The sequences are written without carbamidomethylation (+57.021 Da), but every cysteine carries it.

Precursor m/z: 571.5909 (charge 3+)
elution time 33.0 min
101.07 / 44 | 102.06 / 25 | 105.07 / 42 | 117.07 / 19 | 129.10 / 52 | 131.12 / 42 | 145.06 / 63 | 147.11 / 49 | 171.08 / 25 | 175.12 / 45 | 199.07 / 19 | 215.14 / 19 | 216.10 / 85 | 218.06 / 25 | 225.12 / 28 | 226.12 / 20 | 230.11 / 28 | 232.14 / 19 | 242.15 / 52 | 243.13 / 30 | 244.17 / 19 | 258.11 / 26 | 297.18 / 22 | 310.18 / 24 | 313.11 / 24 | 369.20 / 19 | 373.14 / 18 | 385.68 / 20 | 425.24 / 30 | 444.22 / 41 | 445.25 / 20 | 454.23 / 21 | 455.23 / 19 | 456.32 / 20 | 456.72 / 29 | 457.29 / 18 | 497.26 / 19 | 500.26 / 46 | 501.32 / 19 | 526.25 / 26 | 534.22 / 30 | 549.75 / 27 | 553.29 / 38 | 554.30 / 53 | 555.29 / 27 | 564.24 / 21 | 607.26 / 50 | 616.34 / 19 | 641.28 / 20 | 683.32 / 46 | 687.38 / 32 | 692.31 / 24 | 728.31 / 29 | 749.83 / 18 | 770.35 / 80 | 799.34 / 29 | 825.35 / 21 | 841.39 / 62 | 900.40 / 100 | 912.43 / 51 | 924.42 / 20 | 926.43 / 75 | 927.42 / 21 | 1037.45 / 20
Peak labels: {"y1": 175.12, "y2": 232.14, "y3": 369.20, "y4": 497.26, "y6": 683.32, "y7": 770.35, "y7++": 385.68, "y8": 841.39, "y9": 912.43, "y9++": 456.72, "y11++": 549.75, "y12++": 607.26, "y14++": 692.31, "b2": 145.06, "b3": 216.10, "b4-NH3": 313.11, "a2": 117.07, "int. AAS": 230.11, "int. GEA": 258.11, "int. DGEA": 373.14, "imm. Q": 101.07, "imm. E": 102.06}
Top hit: SGANGLDGEAASGEQHGR [secure]
Elemental formula: C66H105N25O29
Mass error: -0.1 ppm
Backbone bonds with an ion: 13 of 17
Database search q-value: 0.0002
Protein match: Mastermind like transcriptional coactivator 1 (MAML1, A0A8V0Z600)
Order not fixed by the main ion series: S1-G2, G5-L6, G8-E9, G13-E14

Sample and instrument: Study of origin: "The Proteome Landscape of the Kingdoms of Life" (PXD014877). Proteolysis was carried out with trypsin. The instrument was Q Exactive, and the fragmentation method was HCD.